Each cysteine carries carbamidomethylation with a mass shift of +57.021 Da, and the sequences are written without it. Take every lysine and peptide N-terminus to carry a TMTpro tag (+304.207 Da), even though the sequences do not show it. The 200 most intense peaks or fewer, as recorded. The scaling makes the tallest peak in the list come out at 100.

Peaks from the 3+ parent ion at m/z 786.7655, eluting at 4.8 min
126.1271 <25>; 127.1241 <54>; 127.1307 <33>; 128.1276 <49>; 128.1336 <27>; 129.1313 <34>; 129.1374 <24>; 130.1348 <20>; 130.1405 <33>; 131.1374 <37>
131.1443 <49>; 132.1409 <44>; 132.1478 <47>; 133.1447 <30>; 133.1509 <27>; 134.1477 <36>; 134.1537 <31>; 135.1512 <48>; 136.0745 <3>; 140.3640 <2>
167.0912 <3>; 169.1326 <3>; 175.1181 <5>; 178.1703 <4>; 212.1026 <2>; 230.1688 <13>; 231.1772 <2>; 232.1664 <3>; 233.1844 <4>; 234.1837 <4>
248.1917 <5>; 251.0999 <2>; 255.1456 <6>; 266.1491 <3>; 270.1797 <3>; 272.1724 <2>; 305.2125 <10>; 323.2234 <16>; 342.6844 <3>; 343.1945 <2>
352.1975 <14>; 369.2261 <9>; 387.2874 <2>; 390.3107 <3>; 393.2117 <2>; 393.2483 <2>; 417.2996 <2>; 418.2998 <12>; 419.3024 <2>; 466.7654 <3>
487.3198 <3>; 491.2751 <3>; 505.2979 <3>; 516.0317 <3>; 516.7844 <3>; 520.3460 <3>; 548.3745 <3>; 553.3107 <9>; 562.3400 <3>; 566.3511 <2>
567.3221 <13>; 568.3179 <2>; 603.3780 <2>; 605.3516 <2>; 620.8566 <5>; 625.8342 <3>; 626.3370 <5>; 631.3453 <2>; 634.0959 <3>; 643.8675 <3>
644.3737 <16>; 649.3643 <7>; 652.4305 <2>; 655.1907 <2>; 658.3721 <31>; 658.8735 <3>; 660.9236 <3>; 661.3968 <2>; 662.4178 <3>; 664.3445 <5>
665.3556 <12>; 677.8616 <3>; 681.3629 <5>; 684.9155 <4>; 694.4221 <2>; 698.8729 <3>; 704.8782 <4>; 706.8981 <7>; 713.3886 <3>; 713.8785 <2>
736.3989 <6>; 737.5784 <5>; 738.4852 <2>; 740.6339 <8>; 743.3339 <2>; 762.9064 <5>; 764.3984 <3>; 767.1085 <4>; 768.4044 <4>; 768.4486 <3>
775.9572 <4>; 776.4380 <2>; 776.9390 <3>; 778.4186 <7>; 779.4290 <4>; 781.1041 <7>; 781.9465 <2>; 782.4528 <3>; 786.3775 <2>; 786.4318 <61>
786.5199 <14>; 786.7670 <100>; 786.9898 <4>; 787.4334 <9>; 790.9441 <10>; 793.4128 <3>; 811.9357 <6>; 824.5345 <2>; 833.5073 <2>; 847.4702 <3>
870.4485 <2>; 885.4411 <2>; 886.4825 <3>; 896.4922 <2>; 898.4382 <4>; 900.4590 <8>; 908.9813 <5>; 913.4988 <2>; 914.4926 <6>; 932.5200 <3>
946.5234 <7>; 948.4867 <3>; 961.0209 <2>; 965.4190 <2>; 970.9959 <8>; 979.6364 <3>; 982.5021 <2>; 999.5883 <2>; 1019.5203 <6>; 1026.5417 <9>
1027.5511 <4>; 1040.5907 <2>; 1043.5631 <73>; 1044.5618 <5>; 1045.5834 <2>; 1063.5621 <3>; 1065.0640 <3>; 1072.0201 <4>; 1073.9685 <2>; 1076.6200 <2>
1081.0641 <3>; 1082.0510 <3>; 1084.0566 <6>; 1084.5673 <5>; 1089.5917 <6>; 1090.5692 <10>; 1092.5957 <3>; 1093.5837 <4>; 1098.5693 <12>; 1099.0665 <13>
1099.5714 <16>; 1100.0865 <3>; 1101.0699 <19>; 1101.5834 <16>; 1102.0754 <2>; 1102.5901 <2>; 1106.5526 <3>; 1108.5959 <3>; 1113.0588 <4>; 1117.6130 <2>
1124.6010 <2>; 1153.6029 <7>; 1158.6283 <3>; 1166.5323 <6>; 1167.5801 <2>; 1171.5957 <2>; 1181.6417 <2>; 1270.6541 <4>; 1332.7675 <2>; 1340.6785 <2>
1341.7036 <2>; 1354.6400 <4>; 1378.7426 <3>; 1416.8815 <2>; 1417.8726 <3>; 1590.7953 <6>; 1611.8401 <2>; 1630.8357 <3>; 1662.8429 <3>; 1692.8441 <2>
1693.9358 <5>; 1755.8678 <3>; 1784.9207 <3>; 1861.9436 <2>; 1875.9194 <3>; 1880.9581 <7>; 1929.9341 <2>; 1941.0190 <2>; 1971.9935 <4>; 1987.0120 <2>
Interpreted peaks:
175.1181  y1
272.1724  y2
369.2261  y3
567.3221  y5
681.3629  y6
778.4186  y7
946.5234  y9
1043.5631  y10
781.9465  y12++
1693.9358  y13
847.4702  y13++
1941.0190  y15
970.9959  y15++
418.2998  b1
665.3556  b3
658.3721  b6++
706.8981  b7++
790.9441  b9++
896.4922  b11++
1092.5957  b15++
255.1456  y2-NH3
352.1975  y3-NH3
664.3445  y6-NH3
1026.5417  y10-NH3
487.3198  b2-H2O
649.3643  b6-H2O++
390.3107  a1
781.1041  precursor-NH3+++
786.7670  precursor+++
212.1026  int PN
266.1491  int PPA
393.2117  int PTPP
305.2125  whole tag
126.1271  reporter
127.1241  reporter
127.1307  reporter
128.1276  reporter
128.1336  reporter
129.1313  reporter
129.1374  reporter
130.1348  reporter
130.1405  reporter
131.1374  reporter
131.1443  reporter
132.1409  reporter
132.1478  reporter
133.1447  reporter
133.1509  reporter
134.1477  reporter
134.1537  reporter
135.1512  reporter
419.3024  b1 13C
658.8735  b6++ 13C
779.4290  y7 13C
782.4528  y12++ 13C
1027.5511  y10-NH3 13C
1044.5618  y10 13C
Leading candidate: ISCMSKPPAPNPTPPR
Match confidence: confident
Chemical formula: C91[13C]14H174N24[15N]4O28S2; Calculated mass: 2357.2845 Da; Precursor error: -4.2 ppm; Cleavages seen: 11 of 15; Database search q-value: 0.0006; Protein's organism: Homo sapiens; Neutral mass: 2357.275 Da; Order not shown by the fragments: S2-C3, S5-K6, P8-A9, P12-T13

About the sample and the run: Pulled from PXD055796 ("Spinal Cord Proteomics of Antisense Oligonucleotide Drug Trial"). Source species: Homo sapiens. Sample conditions: run type: fraction series; material: spinal cord tissue; extract: high-pH reversed-phase peptide fraction; fraction: 25. Protease used: trypsin. Instrument: Orbitrap Astral (fragmentation by HCD).